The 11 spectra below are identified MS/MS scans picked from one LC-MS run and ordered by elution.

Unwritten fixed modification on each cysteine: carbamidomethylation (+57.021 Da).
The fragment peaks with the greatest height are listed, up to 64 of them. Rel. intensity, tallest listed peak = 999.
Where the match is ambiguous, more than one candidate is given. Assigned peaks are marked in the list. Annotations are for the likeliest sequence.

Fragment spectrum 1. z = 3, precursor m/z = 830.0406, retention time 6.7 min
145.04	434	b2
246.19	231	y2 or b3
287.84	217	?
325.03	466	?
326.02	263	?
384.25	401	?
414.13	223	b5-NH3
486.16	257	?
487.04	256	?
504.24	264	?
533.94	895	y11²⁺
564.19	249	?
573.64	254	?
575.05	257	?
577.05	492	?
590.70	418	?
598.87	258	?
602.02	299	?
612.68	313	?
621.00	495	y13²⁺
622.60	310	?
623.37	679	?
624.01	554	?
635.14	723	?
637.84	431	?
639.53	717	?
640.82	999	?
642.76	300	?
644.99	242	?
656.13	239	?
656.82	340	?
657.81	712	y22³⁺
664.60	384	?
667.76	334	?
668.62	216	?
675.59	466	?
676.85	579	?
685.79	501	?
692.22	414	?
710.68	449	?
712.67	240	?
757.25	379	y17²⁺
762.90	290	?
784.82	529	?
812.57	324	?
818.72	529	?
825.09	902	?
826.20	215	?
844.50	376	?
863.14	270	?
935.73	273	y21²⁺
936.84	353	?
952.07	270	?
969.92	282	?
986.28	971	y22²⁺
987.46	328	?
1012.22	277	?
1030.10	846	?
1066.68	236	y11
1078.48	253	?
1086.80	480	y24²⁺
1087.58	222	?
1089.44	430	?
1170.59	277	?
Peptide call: SGTANSTGANDAGSGSSPGASGKGHEAR 0.90

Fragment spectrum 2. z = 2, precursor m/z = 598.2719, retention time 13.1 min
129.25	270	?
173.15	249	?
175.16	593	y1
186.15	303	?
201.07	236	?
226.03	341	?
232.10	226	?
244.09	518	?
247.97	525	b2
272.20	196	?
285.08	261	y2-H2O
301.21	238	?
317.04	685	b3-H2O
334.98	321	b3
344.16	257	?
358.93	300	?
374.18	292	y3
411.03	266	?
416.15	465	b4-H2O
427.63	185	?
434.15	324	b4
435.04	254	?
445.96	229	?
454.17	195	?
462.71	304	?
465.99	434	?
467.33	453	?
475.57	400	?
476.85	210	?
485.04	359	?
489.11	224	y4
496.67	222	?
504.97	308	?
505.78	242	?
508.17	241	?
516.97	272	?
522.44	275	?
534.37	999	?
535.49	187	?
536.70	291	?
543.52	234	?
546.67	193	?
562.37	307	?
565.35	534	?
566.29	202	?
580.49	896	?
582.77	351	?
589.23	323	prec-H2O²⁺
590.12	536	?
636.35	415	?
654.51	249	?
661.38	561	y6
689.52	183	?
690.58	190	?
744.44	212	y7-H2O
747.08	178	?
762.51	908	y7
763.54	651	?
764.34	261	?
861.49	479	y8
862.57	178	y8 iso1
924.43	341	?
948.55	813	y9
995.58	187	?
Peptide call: SCSVTATDAQR 0.99

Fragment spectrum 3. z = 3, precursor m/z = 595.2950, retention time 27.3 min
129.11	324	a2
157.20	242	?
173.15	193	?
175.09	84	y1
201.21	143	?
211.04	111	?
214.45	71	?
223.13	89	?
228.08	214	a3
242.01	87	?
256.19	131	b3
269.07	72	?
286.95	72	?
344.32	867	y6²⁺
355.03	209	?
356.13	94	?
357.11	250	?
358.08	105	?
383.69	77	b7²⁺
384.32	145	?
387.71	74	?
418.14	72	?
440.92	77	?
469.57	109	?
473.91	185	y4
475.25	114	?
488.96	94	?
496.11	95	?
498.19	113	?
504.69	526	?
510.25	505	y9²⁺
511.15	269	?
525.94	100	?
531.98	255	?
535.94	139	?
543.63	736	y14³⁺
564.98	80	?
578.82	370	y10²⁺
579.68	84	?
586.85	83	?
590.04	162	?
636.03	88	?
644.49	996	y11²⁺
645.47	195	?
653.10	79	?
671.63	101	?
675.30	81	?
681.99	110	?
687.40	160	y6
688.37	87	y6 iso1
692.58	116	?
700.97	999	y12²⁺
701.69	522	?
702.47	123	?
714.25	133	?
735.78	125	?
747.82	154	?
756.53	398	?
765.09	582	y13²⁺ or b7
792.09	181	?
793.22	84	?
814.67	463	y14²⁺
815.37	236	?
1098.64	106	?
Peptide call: GVVQIMHGCDGRPTTR 0.99

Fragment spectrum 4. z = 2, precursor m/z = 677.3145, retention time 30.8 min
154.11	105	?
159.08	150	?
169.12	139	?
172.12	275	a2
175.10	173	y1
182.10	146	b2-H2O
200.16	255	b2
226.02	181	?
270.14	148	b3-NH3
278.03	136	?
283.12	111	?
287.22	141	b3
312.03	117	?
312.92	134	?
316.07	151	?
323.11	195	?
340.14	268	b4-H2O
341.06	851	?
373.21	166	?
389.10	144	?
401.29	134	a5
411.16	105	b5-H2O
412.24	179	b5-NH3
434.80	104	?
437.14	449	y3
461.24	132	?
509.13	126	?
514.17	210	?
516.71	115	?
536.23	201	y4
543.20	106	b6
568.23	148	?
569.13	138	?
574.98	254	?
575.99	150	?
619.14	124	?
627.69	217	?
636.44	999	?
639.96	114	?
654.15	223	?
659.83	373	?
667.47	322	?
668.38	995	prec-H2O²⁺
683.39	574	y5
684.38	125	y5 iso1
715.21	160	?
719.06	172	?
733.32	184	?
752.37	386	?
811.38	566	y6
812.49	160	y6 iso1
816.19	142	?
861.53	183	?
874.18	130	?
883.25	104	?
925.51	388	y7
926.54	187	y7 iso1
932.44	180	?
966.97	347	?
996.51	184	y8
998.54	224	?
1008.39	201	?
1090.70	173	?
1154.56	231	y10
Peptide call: QASAANQFVM(ox)DR 0.99

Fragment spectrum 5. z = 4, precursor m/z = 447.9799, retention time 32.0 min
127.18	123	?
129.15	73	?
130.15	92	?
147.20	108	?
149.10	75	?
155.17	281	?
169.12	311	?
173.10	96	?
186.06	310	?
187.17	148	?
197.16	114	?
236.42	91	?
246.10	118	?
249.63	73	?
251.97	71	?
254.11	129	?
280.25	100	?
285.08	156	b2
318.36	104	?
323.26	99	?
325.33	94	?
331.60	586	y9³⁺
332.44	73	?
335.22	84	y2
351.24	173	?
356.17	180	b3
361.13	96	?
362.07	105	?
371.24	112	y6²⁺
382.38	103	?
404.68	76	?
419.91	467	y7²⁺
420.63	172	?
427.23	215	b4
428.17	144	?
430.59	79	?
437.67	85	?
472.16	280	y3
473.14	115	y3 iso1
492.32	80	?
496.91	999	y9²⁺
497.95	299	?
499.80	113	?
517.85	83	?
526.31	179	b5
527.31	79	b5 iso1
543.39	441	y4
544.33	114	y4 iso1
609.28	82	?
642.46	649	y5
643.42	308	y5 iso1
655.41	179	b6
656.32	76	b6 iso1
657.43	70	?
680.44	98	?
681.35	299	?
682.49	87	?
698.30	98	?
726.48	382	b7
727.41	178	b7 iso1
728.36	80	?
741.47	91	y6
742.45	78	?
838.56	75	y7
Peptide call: FHAAVEAAPGPVVAHCR 0.99

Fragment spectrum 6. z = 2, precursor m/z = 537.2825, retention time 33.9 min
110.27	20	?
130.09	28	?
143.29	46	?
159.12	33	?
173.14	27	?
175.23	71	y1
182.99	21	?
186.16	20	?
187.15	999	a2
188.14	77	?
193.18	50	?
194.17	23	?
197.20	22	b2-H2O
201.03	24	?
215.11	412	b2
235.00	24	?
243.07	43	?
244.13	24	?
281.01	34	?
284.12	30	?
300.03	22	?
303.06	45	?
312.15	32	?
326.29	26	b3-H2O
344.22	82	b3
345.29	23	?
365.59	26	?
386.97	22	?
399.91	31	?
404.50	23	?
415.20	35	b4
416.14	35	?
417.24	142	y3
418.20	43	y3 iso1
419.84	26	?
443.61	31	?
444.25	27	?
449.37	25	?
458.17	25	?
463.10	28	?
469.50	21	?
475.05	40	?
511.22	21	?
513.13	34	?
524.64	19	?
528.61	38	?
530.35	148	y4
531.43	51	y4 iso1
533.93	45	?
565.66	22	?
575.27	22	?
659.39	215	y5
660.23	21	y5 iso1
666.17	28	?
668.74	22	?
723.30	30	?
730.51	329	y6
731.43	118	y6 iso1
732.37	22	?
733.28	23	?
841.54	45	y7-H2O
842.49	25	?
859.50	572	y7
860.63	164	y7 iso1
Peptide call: TLEAELNQR 0.99

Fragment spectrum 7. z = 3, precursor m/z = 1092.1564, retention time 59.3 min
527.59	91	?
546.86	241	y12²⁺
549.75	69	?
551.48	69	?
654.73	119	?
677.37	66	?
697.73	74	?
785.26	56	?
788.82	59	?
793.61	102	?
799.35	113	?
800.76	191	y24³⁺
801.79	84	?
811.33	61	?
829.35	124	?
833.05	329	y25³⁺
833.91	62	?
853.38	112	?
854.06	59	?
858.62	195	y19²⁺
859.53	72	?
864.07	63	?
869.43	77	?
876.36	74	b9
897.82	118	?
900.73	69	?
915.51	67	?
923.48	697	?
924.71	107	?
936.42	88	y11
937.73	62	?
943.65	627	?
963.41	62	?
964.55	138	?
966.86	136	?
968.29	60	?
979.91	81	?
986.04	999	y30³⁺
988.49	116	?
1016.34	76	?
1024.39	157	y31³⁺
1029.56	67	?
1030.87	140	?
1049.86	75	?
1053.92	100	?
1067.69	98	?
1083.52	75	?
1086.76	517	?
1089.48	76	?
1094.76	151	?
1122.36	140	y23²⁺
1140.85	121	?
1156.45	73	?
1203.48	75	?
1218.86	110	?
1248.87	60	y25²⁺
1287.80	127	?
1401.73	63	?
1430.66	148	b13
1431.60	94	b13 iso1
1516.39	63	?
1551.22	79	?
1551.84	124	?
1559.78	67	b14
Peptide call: GFDEGGSEPRWPDELPPSGGDRFGGGGSAGGNR 0.90

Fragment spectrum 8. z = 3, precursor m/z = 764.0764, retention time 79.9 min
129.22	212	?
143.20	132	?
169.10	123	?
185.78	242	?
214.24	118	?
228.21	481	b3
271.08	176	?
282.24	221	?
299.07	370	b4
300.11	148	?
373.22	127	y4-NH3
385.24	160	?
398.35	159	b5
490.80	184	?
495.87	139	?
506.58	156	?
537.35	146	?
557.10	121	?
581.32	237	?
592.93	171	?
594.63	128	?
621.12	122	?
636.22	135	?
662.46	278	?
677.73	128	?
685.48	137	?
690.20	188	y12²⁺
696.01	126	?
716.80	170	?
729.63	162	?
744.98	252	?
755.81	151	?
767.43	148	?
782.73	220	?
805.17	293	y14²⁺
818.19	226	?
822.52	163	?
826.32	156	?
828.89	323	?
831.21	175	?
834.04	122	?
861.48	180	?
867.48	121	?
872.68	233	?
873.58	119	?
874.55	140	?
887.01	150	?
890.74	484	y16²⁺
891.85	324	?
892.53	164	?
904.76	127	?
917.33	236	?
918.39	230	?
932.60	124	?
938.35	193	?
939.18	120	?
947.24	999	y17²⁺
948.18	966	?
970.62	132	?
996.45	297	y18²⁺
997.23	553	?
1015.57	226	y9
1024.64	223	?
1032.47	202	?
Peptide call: GGLAVLGNDDHLLQLLRDGEGK 0.99

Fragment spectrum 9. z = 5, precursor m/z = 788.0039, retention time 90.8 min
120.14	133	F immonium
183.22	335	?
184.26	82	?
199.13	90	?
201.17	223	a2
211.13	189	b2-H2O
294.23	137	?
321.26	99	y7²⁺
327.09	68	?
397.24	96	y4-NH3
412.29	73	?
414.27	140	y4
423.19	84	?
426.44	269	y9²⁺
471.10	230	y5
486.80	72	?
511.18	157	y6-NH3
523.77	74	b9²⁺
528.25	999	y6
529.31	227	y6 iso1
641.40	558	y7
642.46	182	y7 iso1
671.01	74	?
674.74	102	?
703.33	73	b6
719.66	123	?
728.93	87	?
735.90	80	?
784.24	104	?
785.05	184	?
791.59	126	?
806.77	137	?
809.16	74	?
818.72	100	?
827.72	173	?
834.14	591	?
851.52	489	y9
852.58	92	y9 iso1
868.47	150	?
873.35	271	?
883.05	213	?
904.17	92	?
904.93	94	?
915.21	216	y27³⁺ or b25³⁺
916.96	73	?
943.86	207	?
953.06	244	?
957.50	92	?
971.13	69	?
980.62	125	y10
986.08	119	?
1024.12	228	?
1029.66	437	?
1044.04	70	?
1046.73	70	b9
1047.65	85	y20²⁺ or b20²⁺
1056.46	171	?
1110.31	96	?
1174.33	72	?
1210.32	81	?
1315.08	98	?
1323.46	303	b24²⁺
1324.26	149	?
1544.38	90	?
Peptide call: DIAQKFNNDFAGSILAHGHGEQFFPITEPLIGGPAAR 0.90

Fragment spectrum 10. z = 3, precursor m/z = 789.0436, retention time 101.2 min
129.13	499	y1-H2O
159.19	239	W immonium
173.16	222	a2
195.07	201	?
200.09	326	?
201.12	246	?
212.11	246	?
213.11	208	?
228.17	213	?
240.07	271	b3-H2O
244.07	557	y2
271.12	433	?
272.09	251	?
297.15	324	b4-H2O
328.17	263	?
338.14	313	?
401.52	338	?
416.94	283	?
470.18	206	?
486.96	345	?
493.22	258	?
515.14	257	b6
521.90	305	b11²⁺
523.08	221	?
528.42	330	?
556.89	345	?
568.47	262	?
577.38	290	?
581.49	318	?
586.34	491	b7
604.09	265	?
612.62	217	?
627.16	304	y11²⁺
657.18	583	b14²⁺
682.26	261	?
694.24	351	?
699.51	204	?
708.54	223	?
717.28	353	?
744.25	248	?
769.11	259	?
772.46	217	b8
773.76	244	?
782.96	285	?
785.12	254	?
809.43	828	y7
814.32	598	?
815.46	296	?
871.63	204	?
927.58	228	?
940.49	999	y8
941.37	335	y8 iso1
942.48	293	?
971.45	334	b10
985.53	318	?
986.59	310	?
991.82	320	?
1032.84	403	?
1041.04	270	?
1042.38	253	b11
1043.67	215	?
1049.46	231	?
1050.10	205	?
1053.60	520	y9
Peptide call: AEGGAEAWAQAAQAIMTTDTFPK 0.99

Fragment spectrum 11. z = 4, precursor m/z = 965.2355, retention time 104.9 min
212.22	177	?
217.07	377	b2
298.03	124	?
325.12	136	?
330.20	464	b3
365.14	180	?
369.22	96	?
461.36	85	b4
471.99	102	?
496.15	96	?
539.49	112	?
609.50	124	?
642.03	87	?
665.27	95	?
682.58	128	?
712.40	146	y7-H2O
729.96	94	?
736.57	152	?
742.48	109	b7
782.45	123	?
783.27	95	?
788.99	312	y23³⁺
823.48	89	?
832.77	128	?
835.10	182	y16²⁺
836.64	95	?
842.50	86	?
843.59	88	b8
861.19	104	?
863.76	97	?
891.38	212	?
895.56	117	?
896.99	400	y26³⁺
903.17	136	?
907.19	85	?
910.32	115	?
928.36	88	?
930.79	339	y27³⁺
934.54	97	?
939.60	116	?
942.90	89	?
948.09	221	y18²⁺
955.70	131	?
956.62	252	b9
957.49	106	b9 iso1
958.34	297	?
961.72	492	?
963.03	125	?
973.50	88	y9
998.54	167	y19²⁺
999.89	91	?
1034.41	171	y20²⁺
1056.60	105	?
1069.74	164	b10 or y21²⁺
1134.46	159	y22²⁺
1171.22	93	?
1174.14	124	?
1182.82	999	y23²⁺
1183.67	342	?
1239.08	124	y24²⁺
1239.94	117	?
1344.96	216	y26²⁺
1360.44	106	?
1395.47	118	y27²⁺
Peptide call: SELMPLATIITPNLPEAATLLDEGEAGHENEAVAQGR 0.99

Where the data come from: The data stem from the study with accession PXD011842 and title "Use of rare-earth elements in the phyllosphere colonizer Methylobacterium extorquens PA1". The sample derives from Methylorubrum extorquens PA1. Experimental condition: strain: PA1; material: bacterial cells. Digestion enzyme: trypsin. Peptides were fragmented with HCD and the spectra were recorded on Orbitrap Fusion. Fragment tolerance: 0.5 m/z.